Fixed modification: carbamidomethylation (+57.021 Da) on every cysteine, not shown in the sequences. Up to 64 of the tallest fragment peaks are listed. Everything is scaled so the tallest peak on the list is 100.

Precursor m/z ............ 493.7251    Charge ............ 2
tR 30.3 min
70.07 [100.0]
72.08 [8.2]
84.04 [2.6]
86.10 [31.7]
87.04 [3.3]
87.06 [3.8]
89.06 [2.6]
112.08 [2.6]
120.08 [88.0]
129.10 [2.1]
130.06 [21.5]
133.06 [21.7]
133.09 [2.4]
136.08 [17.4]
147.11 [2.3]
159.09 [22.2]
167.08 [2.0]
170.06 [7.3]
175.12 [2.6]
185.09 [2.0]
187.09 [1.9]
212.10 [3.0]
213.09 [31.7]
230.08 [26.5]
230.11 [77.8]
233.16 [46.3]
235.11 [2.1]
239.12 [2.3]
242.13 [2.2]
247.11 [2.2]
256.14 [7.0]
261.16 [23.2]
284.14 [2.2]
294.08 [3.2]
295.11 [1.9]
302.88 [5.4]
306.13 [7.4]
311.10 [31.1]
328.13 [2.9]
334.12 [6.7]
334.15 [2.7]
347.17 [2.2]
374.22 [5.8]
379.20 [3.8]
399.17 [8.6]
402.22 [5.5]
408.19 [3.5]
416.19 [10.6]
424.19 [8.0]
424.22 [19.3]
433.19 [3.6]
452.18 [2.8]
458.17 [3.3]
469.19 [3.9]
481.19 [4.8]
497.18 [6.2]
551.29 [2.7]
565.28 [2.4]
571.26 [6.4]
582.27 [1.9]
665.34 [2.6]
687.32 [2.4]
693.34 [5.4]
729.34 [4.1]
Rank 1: FLYM(+15.99)WPN (secure, 98%)
Theoretical neutral mass: 985.4368 Da
Error: -1.1 ppm
Intensity explained: 77%
Cleavages seen: 5 of 6
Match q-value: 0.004
Source protein: Methylcrotonoyl-CoA carboxylase beta chain, mitochondrial (Mccc2, Q3ULD5)
Taxon: Mus musculus
Neutral mass: 985.436 Da
Specificity: one end was not made by the enzyme
Order not shown by the fragments: F1-L2
Fragment assignments: y_1 133.06, y_2 230.11, y_3 416.19, b_2 261.16, b_3 424.22, b_4 571.26, y_2-18 212.10, y_2-17 213.09, y_3-17 399.17, b_5-64 693.34, a_2 233.16, internal WP-28 256.14, internal WP 284.14, internal M(+15.99)W-28 306.13, internal YM(+15.99) 311.10, internal M(+15.99)W 334.12, internal LYM(+15.99) 424.19, internal YM(+15.99)W 497.18, immonium P 70.07, immonium L/I 86.10, immonium N 87.06, immonium F 120.08, immonium Y 136.08, immonium W 159.09

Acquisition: This one is from Mus musculus. Conditions of this sample: genotype: wild type; treatment: anti-MCCA antibody pull-down. The protein sample was treated with trypsin for digestion. Instrument used: Q Exactive. Fragmentation used: HCD.